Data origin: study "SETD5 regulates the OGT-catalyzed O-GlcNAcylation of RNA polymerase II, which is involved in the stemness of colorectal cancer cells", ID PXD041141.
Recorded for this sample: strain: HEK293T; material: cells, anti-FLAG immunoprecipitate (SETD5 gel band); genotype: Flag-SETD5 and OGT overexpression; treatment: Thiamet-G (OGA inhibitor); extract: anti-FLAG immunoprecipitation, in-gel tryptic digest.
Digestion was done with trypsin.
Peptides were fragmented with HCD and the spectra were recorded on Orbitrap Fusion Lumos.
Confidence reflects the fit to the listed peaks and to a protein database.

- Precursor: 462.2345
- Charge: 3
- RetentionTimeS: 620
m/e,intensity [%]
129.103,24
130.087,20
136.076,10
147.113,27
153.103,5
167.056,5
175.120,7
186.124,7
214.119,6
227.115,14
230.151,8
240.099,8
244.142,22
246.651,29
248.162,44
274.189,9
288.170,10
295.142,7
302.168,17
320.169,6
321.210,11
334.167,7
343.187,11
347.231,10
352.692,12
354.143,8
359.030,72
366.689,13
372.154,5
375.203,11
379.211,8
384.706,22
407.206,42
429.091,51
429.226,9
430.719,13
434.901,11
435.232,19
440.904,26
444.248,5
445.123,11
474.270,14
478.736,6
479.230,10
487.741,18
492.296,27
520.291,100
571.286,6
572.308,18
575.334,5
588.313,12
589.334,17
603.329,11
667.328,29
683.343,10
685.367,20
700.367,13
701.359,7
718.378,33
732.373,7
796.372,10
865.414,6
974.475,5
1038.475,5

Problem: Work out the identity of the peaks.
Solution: 147.113 y1, 248.162 y2, 347.231 y3, 589.334 y5, 718.378 y6, 865.414 y7, 571.286 y9²⁺, 244.142 b2, 407.206 b3, 520.291 b4, 667.328 b5, 334.167 b5²⁺, 796.372 b6, 1038.475 b8, 129.103 y1-H2O, 130.087 y1-NH3, 230.151 y2-H2O, 444.248 y4-NH3, 572.308 y5-NH3, 700.367 y6-H2O, 227.115 b2-NH3, 603.329 b5-CH4SO, 732.373 b6-CH4SO, 974.475 b8-CH4SO, 379.211 a3, 492.296 a4, 440.904 parent-CH4SO³⁺, 186.124 int NV-CO, 214.119 int NV, 354.143 int EQN-H2O, 372.154 int EQN, 136.076 Imm-Y

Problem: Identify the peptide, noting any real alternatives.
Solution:
1. SRYLM[Oxidation]EQNVTK (0.99)

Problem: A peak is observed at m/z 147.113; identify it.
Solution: m/z 147.113 corresponds to y1, i.e. the last residue (K), charge 1+.

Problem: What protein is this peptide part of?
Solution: Histone-lysine N-methyltransferase SETD5 (SETD5, Q9C0A6), residues 836 to 846.

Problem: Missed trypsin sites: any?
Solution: 1 skipped, after R2.